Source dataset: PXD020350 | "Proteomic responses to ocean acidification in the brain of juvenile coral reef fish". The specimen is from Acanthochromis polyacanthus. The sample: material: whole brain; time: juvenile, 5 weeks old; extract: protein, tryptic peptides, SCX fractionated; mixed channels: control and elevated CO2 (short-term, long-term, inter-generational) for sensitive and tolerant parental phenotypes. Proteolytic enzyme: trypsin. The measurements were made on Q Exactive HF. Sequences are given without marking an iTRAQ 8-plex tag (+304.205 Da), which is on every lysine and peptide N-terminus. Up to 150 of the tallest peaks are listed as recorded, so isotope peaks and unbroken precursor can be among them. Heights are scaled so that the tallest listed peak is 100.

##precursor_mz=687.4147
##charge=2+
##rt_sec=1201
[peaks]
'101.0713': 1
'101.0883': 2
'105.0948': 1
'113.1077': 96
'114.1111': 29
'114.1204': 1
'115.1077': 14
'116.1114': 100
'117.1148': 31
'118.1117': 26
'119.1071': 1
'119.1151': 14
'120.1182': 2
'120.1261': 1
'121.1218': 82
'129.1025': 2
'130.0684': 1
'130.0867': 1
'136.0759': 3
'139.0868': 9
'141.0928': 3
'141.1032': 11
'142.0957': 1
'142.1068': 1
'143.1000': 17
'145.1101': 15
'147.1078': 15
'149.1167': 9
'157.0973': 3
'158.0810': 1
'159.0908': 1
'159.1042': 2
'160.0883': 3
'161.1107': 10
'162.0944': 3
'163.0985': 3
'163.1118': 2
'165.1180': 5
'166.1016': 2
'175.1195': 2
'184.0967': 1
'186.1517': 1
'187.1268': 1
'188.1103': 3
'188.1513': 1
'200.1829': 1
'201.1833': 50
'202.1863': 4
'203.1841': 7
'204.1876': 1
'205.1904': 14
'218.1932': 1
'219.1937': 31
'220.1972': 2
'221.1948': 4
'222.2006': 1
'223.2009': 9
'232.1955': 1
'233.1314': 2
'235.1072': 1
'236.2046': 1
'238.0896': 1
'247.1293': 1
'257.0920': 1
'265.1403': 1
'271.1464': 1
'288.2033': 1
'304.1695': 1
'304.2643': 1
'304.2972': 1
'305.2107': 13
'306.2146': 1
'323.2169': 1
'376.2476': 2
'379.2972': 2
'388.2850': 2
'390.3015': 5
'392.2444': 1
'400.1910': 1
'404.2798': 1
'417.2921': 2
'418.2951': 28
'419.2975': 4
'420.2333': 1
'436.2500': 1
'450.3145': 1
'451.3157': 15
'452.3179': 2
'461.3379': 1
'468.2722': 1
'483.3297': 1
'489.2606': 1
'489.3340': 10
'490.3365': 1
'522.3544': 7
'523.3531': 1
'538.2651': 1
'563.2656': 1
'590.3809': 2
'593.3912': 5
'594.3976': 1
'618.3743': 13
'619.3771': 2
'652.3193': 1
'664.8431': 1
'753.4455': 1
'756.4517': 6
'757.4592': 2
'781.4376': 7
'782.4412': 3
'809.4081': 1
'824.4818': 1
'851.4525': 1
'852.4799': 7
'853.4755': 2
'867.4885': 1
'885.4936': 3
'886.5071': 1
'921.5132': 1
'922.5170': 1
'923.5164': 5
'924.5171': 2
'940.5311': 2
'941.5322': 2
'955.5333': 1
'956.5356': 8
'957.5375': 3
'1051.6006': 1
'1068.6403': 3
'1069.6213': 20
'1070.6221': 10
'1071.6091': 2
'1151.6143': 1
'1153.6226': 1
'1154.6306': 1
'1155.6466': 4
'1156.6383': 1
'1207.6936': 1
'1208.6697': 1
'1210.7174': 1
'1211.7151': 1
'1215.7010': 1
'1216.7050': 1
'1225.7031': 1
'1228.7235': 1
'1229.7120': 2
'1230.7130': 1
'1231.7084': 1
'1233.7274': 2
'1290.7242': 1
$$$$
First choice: LAEYAAK (99%)
Mods: only the fixed ones; Chemical formula: C49[13C]14H104N14[15N]2O17; Theoretical neutral mass: 1372.8176 Da; Precursor mass error: -2.0 ppm; Explained intensity: 62%
Annotated peaks:
113.1077  reporter ion
114.1111  reporter ion
114.1204  reporter ion
115.1077  reporter ion
116.1114  reporter ion
117.1148  reporter ion
118.1117  reporter ion
119.1071  reporter ion
119.1151  reporter ion
120.1182  reporter ion
121.1218  reporter ion
136.0759  imm Y
305.2107  cleaved tag
306.2146  cleaved tag M+1
390.3015  a1+
418.2951  b1+
419.2975  b1+ M+1
451.3157  y1+
452.3179  y1+ M+1
461.3379  a2+
489.3340  b2+
490.3365  b2+ M+1
522.3544  y2+
523.3531  y2+ M+1
590.3809  a3+
593.3912  y3+
594.3976  y3+ M+1
618.3743  b3+
619.3771  b3+ M+1
753.4455  a4+
756.4517  y4+
757.4592  y4+ M+1
781.4376  b4+
782.4412  b4+ M+1
824.4818  a5+
852.4799  b5+
853.4755  b5+ M+1
867.4885  y5-H2O+
885.4936  y5+
923.5164  b6+
924.5171  b6+ M+1
956.5356  y6+
957.5375  y6+ M+1